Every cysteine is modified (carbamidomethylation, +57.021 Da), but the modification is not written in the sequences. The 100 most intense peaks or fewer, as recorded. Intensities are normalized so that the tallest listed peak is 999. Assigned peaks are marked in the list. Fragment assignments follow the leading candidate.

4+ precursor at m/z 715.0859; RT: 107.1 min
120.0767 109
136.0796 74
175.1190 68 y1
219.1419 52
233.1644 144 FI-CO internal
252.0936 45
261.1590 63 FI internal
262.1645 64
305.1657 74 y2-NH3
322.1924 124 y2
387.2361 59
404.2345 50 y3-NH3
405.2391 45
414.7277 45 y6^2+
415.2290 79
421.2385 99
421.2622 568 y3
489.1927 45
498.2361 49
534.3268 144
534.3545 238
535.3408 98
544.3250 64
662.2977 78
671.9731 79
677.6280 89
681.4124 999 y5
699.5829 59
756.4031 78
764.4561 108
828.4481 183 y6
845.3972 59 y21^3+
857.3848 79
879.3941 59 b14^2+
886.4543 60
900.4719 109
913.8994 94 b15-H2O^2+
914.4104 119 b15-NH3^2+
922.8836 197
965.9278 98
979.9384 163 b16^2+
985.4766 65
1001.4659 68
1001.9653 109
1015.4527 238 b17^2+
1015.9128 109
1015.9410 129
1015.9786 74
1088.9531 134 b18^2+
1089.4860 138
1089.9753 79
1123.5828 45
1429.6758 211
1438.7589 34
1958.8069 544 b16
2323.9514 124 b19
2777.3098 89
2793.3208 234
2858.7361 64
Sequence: YCDENRPSRPFFTSSNAM(ox)FIVFR (90%)
PTMs: oxidation on M18; Monoisotopic mass: 2856.3112 Da; Intensity explained: 51%; Cleavages seen: 9 of 22; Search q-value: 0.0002; Neutral mass: 2856.314 Da

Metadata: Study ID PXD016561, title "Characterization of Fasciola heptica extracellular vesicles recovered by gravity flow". Sample source (organism): Fasciola hepatica. Protein cleavage by trypsin.